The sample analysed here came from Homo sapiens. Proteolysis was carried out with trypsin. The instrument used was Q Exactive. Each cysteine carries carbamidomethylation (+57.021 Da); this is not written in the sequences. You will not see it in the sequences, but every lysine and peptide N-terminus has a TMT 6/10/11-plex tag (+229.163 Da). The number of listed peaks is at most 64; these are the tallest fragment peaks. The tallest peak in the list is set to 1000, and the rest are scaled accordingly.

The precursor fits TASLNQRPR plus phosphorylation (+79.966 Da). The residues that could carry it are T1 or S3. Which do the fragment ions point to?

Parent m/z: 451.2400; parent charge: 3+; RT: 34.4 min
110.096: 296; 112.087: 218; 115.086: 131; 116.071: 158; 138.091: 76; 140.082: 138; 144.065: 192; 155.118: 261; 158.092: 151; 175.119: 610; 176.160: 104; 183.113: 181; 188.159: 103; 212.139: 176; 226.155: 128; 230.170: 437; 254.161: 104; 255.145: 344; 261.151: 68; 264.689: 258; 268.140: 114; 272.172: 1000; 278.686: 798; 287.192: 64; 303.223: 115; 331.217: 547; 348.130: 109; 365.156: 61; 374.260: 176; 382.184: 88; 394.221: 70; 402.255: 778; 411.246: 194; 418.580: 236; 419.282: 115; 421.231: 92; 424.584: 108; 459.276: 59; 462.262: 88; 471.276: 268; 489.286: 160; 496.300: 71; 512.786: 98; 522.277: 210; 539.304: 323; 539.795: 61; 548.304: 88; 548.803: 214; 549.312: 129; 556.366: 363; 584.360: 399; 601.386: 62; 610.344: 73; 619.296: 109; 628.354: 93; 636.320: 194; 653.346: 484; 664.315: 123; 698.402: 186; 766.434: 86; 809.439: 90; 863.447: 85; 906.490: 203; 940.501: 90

The answer is S3, corresponding to TAS(+79.97)LNQRPR. A fit to b1 at 331.217 and b2 at 402.255 is obtained with S3 and not with T1.

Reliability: 0.99
Interpreted peaks: 272.172 y2, 402.255 b2, 175.119 y1, 331.217 b1, 653.346 y5-17, 230.170 cleaved tag, 584.360 b4-98, 255.145 y2-17, 539.304 y4-17, 471.276 b3-98, 418.580 precursor-98^3, 112.087 R-17 immonium, 411.246 y3-17, 698.402 b5-98, 374.260 a2, 158.092 y1-17, 664.315 b4-18, 303.223 a1, 254.161 y2-18, 462.262 y8-98^2, 766.434 y6-17